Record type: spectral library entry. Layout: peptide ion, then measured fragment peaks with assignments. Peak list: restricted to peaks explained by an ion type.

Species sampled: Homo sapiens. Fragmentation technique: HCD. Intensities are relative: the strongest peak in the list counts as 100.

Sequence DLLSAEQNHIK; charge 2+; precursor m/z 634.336
110.07 5 imm H
129.10 22 y1-H2O
130.09 5 y1-NH3
131.08 2 internal SA-CO
147.11 7 y1
159.08 2 internal SA
201.12 100 a2
223.16 3 internal HI-CO
229.12 52 b2
242.19 4 y2-H2O
251.15 6 internal HI
252.11 3 internal NH
260.20 5 y2
288.12 2 internal SAE
324.19 2 b3-H2O
342.20 9 b3
365.19 4 internal NHI
380.17 2 internal QNH
397.26 11 y3
411.22 3 b4-H2O
429.23 3 b4
463.74 5 y8++
494.27 2 y4-NH3
509.21 4 internal EQNH
511.30 9 y4
520.28 3 y9++
622.33 4 y5-NH3
639.36 9 y5
750.39 3 y6-H2O
751.38 2 y6-NH3
768.40 14 y6
822.41 3 y7-NH3
839.44 21 y7
908.46 3 y8-H2O
909.44 8 y8-NH3
926.47 51 y8
1022.53 4 y9-NH3
1039.55 14 y9
Reliability: 99%

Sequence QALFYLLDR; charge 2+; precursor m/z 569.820
120.08 59 imm F
136.08 9 imm Y
172.11 19 a2
175.12 41 y1
182.09 40 b2-H2O
183.08 5 b2-NH3
200.10 25 b2
233.17 12 internal LF-CO
249.16 2 internal YL-CO
261.16 9 internal LF
273.12 3 y2-NH3
277.16 2 internal YL
283.14 5 internal FY-CO
290.15 13 y2
295.18 13 b3-H2O
296.16 16 b3-NH3
311.14 10 internal FY
313.19 16 b3
403.23 37 y3
442.25 4 b4-H2O
443.23 16 b4-NH3
516.32 65 y4
560.81 90 precursor-H2O++
605.31 4 b5-H2O
679.38 100 y5
718.39 3 b6-H2O
826.45 89 y6
832.46 3 b7-NH3
939.53 84 y7
1010.58 11 y8
Reliability: 99%

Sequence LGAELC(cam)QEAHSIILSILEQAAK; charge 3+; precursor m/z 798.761
171.11 68 b2
173.09 5 internal AE-CO
199.18 13 internal II-CO
201.09 16 internal AE
201.12 16 y2-NH3
215.14 12 internal EL-CO
218.15 17 y2
227.18 9 internal II
242.15 44 b3
243.13 17 internal EL
258.11 39 internal QE
289.19 17 y3
296.20 14 internal SII-H2O
314.21 12 internal SII
329.15 10 internal QEA
343.20 19 a4
353.18 6 b4-H2O
371.19 50 b4
400.22 10 y4-NH3
417.25 23 y4
418.14 10 internal C(cam)QE
456.28 12 a5
484.28 17 b5
546.29 30 y5
555.26 12 b10++
589.77 33 b11-H2O++
598.77 38 b11++
646.31 20 b12-H2O++
655.32 11 b12++
659.38 53 y6
772.46 28 y7
859.49 100 y8
866.99 9 y16-H2O++
867.48 16 y16-NH3++
875.99 9 y16++
947.50 16 y17-NH3++
956.00 47 y17++
972.58 66 y9
1003.55 5 y18-H2O++
1012.55 48 y18++
1068.06 9 y19-H2O++
1077.07 18 y19++
1085.66 51 y10
1109.51 5 b10
1112.58 13 y20++
1132.60 10 y21-NH3++
1141.10 45 y21++
1178.53 5 b11-H2O
1196.53 23 b11
1285.78 37 y12
1291.62 12 b12-H2O
1309.62 19 b12
1493.87 11 y14
Reliability: 99%

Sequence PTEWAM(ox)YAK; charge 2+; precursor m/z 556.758
129.10 17 y1-H2O
130.09 6 y1-NH3
136.08 14 imm Y
147.11 19 y1
171.11 52 a2
181.10 17 b2-H2O
199.11 54 b2
203.10 2 internal TE-CO
218.15 11 y2
231.10 3 internal TE
310.14 31 b3-H2O
328.15 26 b3
381.21 14 y3
486.23 6 a4
514.23 14 b4
524.76 60 precursor-CH4SO++
528.25 10 y4
535.29 6 y5-CH4SO
547.75 25 precursor-H2O++
585.27 7 b5
599.29 27 y5
721.37 12 y6-CH4SO
732.30 11 b6
785.37 58 y6
850.41 20 y7-CH4SO
895.37 8 b7
914.41 100 y7
966.40 3 b8
998.44 3 y8-NH3
1015.46 91 y8
Reliability: 99%